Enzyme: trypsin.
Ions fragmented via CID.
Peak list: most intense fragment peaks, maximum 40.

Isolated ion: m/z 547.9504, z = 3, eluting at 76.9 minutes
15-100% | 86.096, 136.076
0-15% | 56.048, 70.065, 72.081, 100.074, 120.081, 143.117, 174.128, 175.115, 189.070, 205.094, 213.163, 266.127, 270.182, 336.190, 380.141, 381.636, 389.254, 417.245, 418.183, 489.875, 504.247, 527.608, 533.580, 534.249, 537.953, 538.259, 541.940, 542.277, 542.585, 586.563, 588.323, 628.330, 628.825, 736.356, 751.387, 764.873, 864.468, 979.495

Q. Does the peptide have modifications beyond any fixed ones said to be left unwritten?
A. No.

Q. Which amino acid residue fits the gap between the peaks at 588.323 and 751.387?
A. The observed gap, 163.064, agrees with the residue mass of tyrosine (Y), 163.063.

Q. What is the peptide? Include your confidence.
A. LGTDYLDLYYIHR - 0.99

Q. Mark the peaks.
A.
immonium L/I 86.10
immonium Y 136.08
y12++ 764.87
y6 864.47
p-H2O+++ 13C 542.28
y11++ 736.36
a2 143.12
y7 979.50
y4 588.32
y5 751.39
p-H2O+++ 541.94
TDY internal 380.14
y9++ 628.33